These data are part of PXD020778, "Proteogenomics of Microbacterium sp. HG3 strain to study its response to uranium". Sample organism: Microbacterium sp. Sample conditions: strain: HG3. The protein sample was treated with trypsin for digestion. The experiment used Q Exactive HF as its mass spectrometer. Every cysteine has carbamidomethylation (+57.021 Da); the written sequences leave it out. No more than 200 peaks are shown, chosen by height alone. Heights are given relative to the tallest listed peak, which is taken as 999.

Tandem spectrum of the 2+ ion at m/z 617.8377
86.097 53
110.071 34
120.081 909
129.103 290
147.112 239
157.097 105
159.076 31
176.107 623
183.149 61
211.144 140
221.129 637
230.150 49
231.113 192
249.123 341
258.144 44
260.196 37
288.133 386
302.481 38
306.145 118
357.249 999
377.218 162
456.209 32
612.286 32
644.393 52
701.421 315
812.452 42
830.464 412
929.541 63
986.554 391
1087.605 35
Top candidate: FTGVEGSTVPIK
How sure: tentative
Other contenders: FTGVEGSTVPLK (tentative)
Assigned peaks (first sequence):
imm(L/I)	86.10
imm(F)	120.08
y1-H2O	129.10
y1	147.11
int(GV)	157.10
int(TG)	159.08
int(PI-CO)	183.15
int(PI)	211.14
a2	221.13
b2-H2O	231.11
b2	249.12
int(TGV)	258.14
y2	260.20
b3-H2O	288.13
b3	306.15
y3	357.25
y6	644.39
y7	701.42
y8-H2O	812.45
y8	830.46
y9	929.54
y10	986.55
y11	1087.61